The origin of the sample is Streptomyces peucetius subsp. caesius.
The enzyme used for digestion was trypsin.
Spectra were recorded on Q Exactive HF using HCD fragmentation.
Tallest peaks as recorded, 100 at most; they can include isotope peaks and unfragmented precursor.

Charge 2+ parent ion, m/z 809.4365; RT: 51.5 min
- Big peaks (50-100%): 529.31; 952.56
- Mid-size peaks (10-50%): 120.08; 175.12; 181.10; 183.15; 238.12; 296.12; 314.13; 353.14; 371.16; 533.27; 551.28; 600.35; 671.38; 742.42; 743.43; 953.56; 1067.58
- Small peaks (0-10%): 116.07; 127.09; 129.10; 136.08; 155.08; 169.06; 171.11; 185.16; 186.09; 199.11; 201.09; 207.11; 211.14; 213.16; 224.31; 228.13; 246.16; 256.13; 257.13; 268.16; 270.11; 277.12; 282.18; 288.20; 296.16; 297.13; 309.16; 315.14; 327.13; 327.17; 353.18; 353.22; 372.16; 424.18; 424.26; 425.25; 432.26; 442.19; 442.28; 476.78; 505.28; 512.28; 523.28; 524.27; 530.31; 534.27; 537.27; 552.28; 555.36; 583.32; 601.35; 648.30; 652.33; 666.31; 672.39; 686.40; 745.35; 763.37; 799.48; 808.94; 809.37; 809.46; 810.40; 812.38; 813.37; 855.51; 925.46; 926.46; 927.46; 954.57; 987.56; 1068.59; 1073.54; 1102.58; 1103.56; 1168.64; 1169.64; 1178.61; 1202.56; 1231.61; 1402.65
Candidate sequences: {"[Gln->pyro-Glu]-QLAGPTDPIAAAPGSIR": 0.99}
Elemental formula: C71H116N20O23 | Precursor mass error: +3.8 ppm | Matched intensity: 78% | Cleavages seen: 13 of 16 | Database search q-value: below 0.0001 | Source protein: Nucleoside diphosphate kinase (ndk, A0ABY6I815) | Taxon: Streptomyces peucetius | Precursor neutral mass: 1616.858 Da | Stretches of unproven order: Q1-A3, G14-S15
Peak labels:
| m/z | ion |
|---|---|
| 175.12 | y1 +R |
| 288.20 | y2 +I |
| 432.26 | y4 +GS |
| 529.31 | y5 +P |
| 600.35 | y6 +A |
| 671.38 | y7 +A |
| 742.42 | y8 +A |
| 855.51 | y9 +I |
| 952.56 | y10 +P |
| 476.78 | y10 2+ |
| 1067.58 | y11 +D |
| 1168.64 | y12 +T |
| 296.16 | b3 +[Gln->pyro-Glu]-QLA |
| 353.18 | b4 +G |
| 551.28 | b6 +PT |
| 666.31 | b7 +D |
| 763.37 | b8 +P |
| 512.28 | y5-NH3 |
| 583.32 | y6-NH3 |
| 207.11 | b2-H2O |
| 533.27 | b6-H2O |
| 648.30 | b7-H2O |
| 745.35 | b8-H2O |
| 268.16 | a3 |
| 523.28 | a6 |
| 127.09 | int GP-CO |
| 155.08 | int GP |
| 171.11 | int PT-CO |
| 181.10 | int PT-H2O |
| 183.15 | int PI-CO |
| 199.11 | int PT |
| 211.14 | int PI |
| 238.12 | int GPT-H2O |
| 256.13 | int GPT |
| 282.18 | int PIA |
| 296.12 | int PTD-H2O |
| 314.13 | int PTD |
| 327.17 | int AGPT |
| 353.22 | int PIAA |
| 371.16 | int GPTD |
| 424.26 | int PIAAA |
| 524.27 | int PTDPI |
| 297.13 | int PTD-H2O M+1 |
| 315.14 | int PTD M+1 |
| 372.16 | int GPTD M+1 |
| 530.31 | y5 M+1 |
| 534.27 | b6-H2O M+1 |
| 601.35 | y6 M+1 |
| 672.39 | y7 M+1 |
| 743.43 | y8 M+1 |
| 953.56 | y10 M+1 |
| 954.57 | y10 M+2 |
| 1068.59 | y11 M+1 |
| 1169.64 | y12 M+1 |